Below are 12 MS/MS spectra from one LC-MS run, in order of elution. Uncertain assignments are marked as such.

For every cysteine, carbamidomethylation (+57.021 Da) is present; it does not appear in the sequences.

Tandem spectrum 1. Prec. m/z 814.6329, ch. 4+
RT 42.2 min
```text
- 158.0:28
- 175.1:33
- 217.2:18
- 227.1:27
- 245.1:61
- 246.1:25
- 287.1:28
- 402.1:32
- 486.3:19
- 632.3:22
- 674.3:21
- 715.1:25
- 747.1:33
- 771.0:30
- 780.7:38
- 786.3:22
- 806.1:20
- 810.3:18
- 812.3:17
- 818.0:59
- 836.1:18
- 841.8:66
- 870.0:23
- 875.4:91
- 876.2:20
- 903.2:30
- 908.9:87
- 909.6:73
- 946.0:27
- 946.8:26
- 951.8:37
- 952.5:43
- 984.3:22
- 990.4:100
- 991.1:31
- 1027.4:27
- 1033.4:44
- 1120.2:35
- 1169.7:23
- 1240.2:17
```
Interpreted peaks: 158.0 [y1-NH3]; 175.1 [y1]; 287.1 [b3]; 674.3 [y6]; 810.3 [parent-H2O++++]; 946.0 [b18-H2O++]; 951.8 [y20++]; 990.4 [y10]
Peptide call: GTQIEENPLEENILAGEAASQAGDSGNEAANR - low
Observed mass: 3254.502 Da

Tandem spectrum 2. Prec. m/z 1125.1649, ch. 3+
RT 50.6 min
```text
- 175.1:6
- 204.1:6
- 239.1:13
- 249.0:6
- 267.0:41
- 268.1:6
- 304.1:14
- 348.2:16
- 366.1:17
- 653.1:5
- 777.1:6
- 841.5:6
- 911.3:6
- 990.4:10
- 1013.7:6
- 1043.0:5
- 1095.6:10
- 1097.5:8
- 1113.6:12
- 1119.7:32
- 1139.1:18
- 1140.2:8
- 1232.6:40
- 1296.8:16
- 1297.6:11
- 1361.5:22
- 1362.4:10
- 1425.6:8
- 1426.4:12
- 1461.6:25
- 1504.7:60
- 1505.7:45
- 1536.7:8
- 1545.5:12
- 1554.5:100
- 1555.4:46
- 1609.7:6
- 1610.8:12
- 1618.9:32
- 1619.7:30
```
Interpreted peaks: 175.1 [y1]; 239.1 [a2]; 249.0 [b2-H2O]; 267.0 [b2]; 304.1 [y2]; 348.2 [b3-H2O]; 366.1 [b3]; 653.1 [b6]; 777.1 [y13++]; 841.5 [y14++]; 1013.7 [y17++]; 1095.6 [y18++]; 1139.1 [y19++]; 1296.8 [y21++]; 1361.5 [y22++]; 1425.6 [y23++]; 1461.6 [y24++]; 1504.7 [y25++]; 1554.5 [y26++]; 1609.7 [y27-H2O++]; 1618.9 [y27++]
Peptide call: HEVSAEEEWSYSEEEEGVSISVYREEER - very high
PTMs: none; Monoisotopic mass: 3372.4542 Da; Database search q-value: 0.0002; From protein: Titin (TTN, Q8WZ42); Observed mass: 3372.473 Da; Stretches of unproven order: E8-W9, S12-E14, E16-E26

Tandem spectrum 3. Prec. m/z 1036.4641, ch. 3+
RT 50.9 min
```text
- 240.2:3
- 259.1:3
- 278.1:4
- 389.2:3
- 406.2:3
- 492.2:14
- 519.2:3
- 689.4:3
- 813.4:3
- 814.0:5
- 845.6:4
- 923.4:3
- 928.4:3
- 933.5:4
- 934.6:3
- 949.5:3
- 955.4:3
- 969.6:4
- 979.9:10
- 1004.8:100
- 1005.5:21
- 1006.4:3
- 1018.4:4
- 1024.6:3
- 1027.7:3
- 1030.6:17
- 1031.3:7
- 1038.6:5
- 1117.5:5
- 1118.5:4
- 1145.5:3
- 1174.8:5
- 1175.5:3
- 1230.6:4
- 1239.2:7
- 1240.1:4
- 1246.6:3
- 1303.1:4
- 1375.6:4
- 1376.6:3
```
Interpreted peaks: 278.1 [y2]; 389.2 [y3-NH3]; 406.2 [y3]; 519.2 [y4]; 689.4 [y6]; 845.6 [y15++]; 1018.4 [b8]; 1024.6 [b18++]; 1030.6 [parent-H2O+++]; 1117.5 [y10]; 1118.5 [y10 isotope]; 1145.5 [b20++]; 1174.8 [y21++]; 1239.2 [y22++]; 1246.6 [y11]; 1303.1 [y23++]; 1375.6 [y12]; 1376.6 [y12 isotope]
Peptide call: EDEEKEEEEAAEGEKEEGLEEGLLQMK - very high
PTMs: none; Monoisotopic mass: 3106.3660 Da; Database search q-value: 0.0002; From protein: Ryanodine receptor 1 (RYR1, P21817); Observed mass: 3106.370 Da; Stretches of unproven order: E1-E4, E9-E12, G13-K15, L19-E20, G22-L23, M26-K27

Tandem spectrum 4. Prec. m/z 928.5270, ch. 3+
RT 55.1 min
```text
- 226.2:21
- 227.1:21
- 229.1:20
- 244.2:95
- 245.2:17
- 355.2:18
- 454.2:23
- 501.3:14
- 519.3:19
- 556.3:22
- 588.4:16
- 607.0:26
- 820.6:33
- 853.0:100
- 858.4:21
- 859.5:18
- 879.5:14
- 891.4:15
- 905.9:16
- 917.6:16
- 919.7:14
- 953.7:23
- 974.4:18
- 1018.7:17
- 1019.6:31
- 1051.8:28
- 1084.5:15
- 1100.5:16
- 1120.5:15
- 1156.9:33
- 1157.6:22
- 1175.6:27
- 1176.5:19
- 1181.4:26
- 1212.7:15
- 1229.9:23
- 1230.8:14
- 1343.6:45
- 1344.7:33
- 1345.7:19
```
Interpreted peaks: 226.2 [y2-H2O]; 229.1 [b2]; 244.2 [y2]; 454.2 [y4]; 588.4 [y11++]; 820.6 [y8]; 905.9 [y17++]; 1156.9 [b22-H2O++]; 1175.6 [y11]; 1176.5 [y11 isotope]; 1181.4 [y22++]; 1229.9 [y23++]; 1343.6 [y13]; 1344.7 [y13 isotope]
Peptide call: VEPPPKVPELPEKPAPEEVAPVPIPK - high
PTMs: none; Monoisotopic mass: 2782.5521 Da; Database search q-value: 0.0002; From protein: Titin (TTN, Q8WZ42); Observed mass: 2782.559 Da; Stretches of unproven order: V1-E2, P5-E9, L10-K13, P14-A15, P16-E18, V19-V22, P23-I24, P25-K26

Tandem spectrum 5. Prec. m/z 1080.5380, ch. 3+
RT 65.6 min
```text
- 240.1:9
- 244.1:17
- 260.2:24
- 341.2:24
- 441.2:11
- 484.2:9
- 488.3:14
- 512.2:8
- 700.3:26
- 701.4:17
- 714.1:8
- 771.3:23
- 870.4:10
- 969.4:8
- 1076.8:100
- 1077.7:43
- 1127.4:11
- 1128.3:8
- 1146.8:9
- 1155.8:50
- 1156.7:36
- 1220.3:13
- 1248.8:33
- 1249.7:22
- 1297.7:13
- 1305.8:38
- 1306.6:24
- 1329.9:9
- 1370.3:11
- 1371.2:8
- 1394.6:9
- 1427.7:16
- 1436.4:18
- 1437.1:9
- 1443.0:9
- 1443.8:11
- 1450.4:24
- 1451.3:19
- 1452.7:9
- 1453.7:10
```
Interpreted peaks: 240.1 [b3-H2O]; 260.2 [y2]; 484.2 [b5-NH3]; 488.3 [y4]; 700.3 [y6]; 714.1 [y13++]; 771.3 [y7]; 870.4 [y8]; 969.4 [y9 or b10-H2O]; 1076.8 [y20++]; 1127.4 [y21++ or b22-H2O++]; 1146.8 [y22-H2O++]; 1155.8 [y22++]; 1220.3 [y23++]; 1248.8 [y24++]; 1305.8 [y25++]; 1370.3 [y26++]
Peptide call: VSAENENGEGTPSEITVVARDDVVAPDLDLK - high
PTMs: none; Monoisotopic mass: 3238.5841 Da; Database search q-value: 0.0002; From protein: Titin (TTN, Q8WZ42); Observed mass: 3238.592 Da; Stretches of unproven order: V1-N5, G10-T11, P12-V18, A19-V23, P26-D27, L28-D29, L30-K31

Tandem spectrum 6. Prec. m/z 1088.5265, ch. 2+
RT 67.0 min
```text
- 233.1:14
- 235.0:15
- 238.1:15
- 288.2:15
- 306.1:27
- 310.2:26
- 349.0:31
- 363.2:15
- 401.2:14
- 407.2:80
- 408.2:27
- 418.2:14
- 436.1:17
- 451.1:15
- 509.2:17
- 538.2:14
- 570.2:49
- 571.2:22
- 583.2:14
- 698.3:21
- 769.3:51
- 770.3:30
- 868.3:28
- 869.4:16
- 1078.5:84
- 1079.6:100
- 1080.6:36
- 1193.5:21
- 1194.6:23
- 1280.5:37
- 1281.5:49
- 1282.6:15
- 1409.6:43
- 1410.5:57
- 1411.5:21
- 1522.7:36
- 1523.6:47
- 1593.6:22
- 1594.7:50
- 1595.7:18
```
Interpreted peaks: 310.2 [y2]; 349.0 [b3]; 407.2 [y3]; 408.2 [y3 isotope]; 418.2 [b4-H2O]; 436.1 [b4]; 570.2 [y4]; 571.2 [y4 isotope]; 583.2 [b5]; 698.3 [y5]; 769.3 [y6]; 770.3 [y6 isotope]; 868.3 [y7]; 869.4 [y7 isotope]; 1078.5 [y9]; 1079.6 [parent-H2O++]; 1193.5 [y10]; 1280.5 [y11]; 1409.6 [y12]; 1522.7 [y13]; 1593.6 [y14]
Peptide call: YGQSFALESDPIVAQYPYK - high
PTMs: none; Monoisotopic mass: 2175.0524 Da; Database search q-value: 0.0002; From protein: Titin (TTN, Q8WZ42); Observed mass: 2175.038 Da; Stretches of unproven order: Y1-Q3, P11-I12, Y18-K19

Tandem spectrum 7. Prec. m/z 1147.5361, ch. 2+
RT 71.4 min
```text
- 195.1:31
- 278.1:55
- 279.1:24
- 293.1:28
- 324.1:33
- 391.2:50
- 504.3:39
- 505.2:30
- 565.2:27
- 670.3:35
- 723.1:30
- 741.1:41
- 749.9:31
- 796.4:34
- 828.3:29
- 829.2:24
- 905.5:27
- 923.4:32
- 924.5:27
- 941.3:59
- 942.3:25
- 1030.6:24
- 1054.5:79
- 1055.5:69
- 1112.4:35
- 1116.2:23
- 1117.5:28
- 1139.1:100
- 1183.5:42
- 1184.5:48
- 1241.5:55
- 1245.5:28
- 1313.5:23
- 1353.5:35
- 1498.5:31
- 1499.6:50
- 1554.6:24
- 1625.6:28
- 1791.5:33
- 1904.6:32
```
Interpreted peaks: 195.1 [b2]; 278.1 [y2]; 324.1 [b3]; 391.2 [y3]; 504.3 [y4]; 565.2 [b6-H2O]; 670.3 [b7]; 741.1 [b8]; 749.9 [b15++]; 796.4 [y6]; 828.3 [b9]; 923.4 [b10-H2O]; 941.3 [b10]; 942.3 [b10 isotope]; 1054.5 [b11]; 1183.5 [b12]; 1353.5 [y11]; 1498.5 [b15]
Peptide call: HGETSASASLLEEADYELLMK - high
PTMs: none; Monoisotopic mass: 2293.0784 Da; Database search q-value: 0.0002; From protein: Titin (TTN, Q8WZ42); Observed mass: 2293.058 Da; Stretches of unproven order: H1-G2, T4-S7, E13-D15, Y16-E17, M20-K21

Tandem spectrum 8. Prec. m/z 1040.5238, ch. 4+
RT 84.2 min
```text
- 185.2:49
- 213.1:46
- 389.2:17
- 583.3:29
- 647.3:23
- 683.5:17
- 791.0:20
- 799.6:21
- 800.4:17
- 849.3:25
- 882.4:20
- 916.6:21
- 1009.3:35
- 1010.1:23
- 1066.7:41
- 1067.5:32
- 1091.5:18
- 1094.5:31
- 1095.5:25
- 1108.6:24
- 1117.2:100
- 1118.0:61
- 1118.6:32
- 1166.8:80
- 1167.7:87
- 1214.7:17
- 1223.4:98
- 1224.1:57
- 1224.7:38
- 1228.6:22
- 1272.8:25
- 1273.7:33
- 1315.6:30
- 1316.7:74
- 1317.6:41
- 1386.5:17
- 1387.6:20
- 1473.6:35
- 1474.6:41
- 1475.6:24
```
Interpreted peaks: 185.2 [a2]; 213.1 [b2]; 389.2 [y3]; 583.3 [b5]; 647.3 [y5]; 683.5 [b13++]; 799.6 [b15-H2O++]; 1066.7 [y19++]; 1091.5 [y9]; 1094.5 [b10]; 1095.5 [b10 isotope]; 1117.2 [y20++]; 1166.8 [y21++]; 1214.7 [b34+++ or y22-NH3++]; 1223.4 [y22++]; 1228.6 [y10]; 1272.8 [y23++]; 1315.6 [y11]; 1386.5 [y12]; 1387.6 [b26++]; 1473.6 [y13]
Peptide call: VILKEPGLEDLGTYSVIVTDADEDISASHTLTEEELEK - high
PTMs: none; Monoisotopic mass: 4158.0631 Da; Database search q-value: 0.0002; From protein: Myomesin-3 (MYOM3, Q5VTT5); Observed mass: 4158.066 Da; Stretches of unproven order: V1-I2, L3-E5, P6-D10, L11-T13, Y14-S15, D20-I25, T30-E33, L36-K38

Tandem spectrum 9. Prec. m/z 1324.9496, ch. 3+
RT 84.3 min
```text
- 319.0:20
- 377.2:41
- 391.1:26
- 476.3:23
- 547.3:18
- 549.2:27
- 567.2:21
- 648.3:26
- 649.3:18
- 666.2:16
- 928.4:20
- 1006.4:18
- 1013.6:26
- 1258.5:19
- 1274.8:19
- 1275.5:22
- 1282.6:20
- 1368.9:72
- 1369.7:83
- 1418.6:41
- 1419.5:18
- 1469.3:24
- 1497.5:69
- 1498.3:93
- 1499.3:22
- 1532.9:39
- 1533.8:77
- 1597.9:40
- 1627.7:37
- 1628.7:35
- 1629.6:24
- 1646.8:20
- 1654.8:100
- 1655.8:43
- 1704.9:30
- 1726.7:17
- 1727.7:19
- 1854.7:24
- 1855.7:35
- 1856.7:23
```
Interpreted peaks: 377.2 [y3]; 391.1 [b3-H2O]; 476.3 [y4]; 547.3 [y5]; 549.2 [b5-H2O]; 567.2 [b5]; 648.3 [y6]; 666.2 [b6]; 928.4 [y16++]; 1006.4 [y9]; 1274.8 [y22++]; 1282.6 [y11]; 1368.9 [y24++]; 1418.6 [y25++]; 1497.5 [y27++]; 1532.9 [y28++]; 1627.7 [y14]; 1628.7 [y14 isotope]; 1704.9 [b31-H2O++]; 1726.7 [y15]; 1727.7 [y15 isotope]; 1854.7 [y16]
Peptide call: FTCSAVNEAGTVSTSCYLAVQVSEEFEKETTAVTEK - high
PTMs: only the fixed ones; Monoisotopic mass: 3971.8292 Da; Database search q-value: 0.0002; From protein: Titin (TTN, Q8WZ42); Observed mass: 3971.827 Da; Stretches of unproven order: F1-A5, N7-E8, G10-T11, S13-T14, S15-V20, S23-E25, F26-E27, K28-T30, T34-K36

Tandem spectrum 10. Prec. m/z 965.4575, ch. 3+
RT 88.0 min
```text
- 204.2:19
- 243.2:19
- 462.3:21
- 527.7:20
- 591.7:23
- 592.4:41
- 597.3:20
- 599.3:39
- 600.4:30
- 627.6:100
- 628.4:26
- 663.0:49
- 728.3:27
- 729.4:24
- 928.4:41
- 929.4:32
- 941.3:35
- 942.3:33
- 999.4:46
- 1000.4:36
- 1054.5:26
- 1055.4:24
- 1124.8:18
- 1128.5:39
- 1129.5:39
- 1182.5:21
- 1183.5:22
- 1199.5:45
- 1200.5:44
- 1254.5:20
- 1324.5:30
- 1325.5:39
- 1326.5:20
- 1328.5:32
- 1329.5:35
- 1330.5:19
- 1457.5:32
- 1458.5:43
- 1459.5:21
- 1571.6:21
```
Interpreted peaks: 204.2 [y2]; 462.3 [y4 or b8-H2O++]; 527.7 [b9++]; 591.7 [b10++]; 597.3 [b5]; 599.3 [y5]; 627.6 [b11++]; 663.0 [b12++]; 728.3 [y6]; 928.4 [y8]; 941.3 [b8]; 999.4 [y9]; 1000.4 [y9 isotope]; 1054.5 [b9]; 1128.5 [y10]; 1182.5 [b10]; 1199.5 [y11]; 1324.5 [b12]; 1328.5 [y12]; 1457.5 [y13]
Peptide call: [Gln->pyro-Glu]-QVEQEKSELQAALEEAEASLEHEEGK - very high
PTMs: cyclisation to pyroglutamate on the N-terminus; Monoisotopic mass: 2893.3465 Da; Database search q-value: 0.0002; From protein: Myosin-1 (MYH1, P12882); Observed mass: 2893.351 Da; Stretches of unproven order: Q1-E5, K6-E8, S19-L20, H22-E24, G25-K26

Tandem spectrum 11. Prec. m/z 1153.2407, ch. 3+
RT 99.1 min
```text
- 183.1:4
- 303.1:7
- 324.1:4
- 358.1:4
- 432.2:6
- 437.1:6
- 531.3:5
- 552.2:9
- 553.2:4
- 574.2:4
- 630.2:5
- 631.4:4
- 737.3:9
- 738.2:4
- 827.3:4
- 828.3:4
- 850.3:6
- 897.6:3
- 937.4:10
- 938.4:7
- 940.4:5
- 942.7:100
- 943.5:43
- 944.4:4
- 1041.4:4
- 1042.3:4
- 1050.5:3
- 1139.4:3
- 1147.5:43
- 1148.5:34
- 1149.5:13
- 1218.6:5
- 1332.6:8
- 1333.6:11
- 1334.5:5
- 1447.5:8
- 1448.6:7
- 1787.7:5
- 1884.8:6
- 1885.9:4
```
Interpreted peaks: 303.1 [y2]; 358.1 [b3]; 432.2 [y3]; 531.3 [y4]; 574.2 [y10++]; 630.2 [y5]; 827.3 [b8-H2O]; 850.3 [y7]; 937.4 [y8]; 938.4 [y8 isotope]; 942.7 [y18++]; 1041.4 [b10-H2O]; 1050.5 [y9]; 1147.5 [y10]; 1148.5 [y10 isotope]; 1218.6 [y11]; 1332.6 [y13]; 1333.6 [b26++]; 1447.5 [y14]; 1448.6 [y14 isotope]
Peptide call: IDEIDATSITISWEPPELDGGAPLSGYVVEQR - high
PTMs: none; Monoisotopic mass: 3456.6937 Da; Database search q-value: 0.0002; From protein: Titin (TTN, Q8WZ42); Observed mass: 3456.700 Da; Stretches of unproven order: I1-E3, I4-E14, P15-L18, Q31-R32

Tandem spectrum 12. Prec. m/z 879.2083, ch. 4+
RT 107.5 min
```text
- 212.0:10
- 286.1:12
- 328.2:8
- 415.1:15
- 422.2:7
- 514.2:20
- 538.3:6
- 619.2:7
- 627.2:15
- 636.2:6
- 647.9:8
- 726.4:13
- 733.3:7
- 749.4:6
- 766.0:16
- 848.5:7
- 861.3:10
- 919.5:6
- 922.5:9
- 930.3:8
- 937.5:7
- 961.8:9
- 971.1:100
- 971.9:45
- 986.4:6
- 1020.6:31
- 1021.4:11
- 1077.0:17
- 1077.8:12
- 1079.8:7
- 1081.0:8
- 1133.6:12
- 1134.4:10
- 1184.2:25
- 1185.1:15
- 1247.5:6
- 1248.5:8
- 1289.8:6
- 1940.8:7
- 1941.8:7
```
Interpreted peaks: 286.1 [b3]; 415.1 [b4]; 514.2 [b5]; 627.2 [b6]; 647.9 [y17+++]; 726.4 [b7]; 919.5 [b9-H2O]; 922.5 [y16++]; 937.5 [b9]; 961.8 [y17-H2O++]; 971.1 [y17++]; 1020.6 [y18++]; 1077.0 [y19++]; 1133.6 [y20++ or y31+++]; 1184.2 [y21++]; 1248.5 [b12]; 1940.8 [y17]; 1941.8 [y17 isotope]
Peptide call: DGLEVIVPNPITILVPSTGYPRPTATWCFGDK - high
PTMs: only the fixed ones; Monoisotopic mass: 3512.8014 Da; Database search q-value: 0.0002; From protein: Titin (TTN, Q8WZ42); Observed mass: 3512.804 Da; Stretches of unproven order: D1-L3, P8-N9, P10-I11, S17-K32

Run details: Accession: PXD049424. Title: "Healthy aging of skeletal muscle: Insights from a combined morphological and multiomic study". The biological source of the sample is Homo sapiens. Label-free proteomic profiling of healthy human skeletal muscle biopsies from two groups, to describe molecular differences in muscle under physiological conditions. The proteomes of the two groups were compared as part of a combined morphological, transcriptomic and proteomic study. Experimental condition: material: skeletal muscle biopsy; clinical group: healthy (no neuromuscular disorder); extract: whole tissue protein lysate, tryptic digest. The proteins had been digested by trypsin. How were the spectra acquired? On Orbitrap Fusion Lumos, using HCD. Fragment masses are of low resolution, good to about 0.5 m/z.